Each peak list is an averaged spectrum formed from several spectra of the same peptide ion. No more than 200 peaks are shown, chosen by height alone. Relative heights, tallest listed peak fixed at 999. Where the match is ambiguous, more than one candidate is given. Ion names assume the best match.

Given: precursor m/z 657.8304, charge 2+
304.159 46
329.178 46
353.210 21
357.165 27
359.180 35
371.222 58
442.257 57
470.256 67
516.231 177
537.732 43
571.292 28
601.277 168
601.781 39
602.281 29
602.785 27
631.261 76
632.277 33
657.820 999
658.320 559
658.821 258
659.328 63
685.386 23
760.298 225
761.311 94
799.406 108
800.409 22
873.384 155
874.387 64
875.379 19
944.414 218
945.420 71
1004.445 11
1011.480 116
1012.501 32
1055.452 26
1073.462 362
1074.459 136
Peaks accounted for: 304.159 (y2); 329.178 (int. KEA); 353.210 (b3-H2O); 371.222 (b3); 442.257 (b4); 516.231 (y4); 601.277 (y10++); 601.781 (y10++ isotope); 602.281 (y10++ 2nd isotope); 602.785 (y10++ 3rd isotope); 631.261 (y5); 657.820 (prec++); 658.320 (prec++ isotope); 658.821 (prec++ 2nd isotope); 659.328 (prec++ 3rd isotope); 760.298 (y6); 761.311 (y6 isotope); 799.406 (b7); 800.409 (b7 isotope); 873.384 (y7); 874.387 (y7 isotope); 875.379 (y7 2nd isotope); 944.414 (y8); 945.420 (y8 isotope); 1011.480 (b9); 1055.452 (y9-H2O); 1073.462 (y9); 1074.459 (y9 isotope)
Assignment: IKEAIEDPDER (0.99)
Theoretical neutral mass: 1313.6463 Da
Bonds covered: 8 of 10

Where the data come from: In terms of species, the sample is from Zea mays. Fragmentation type: CID.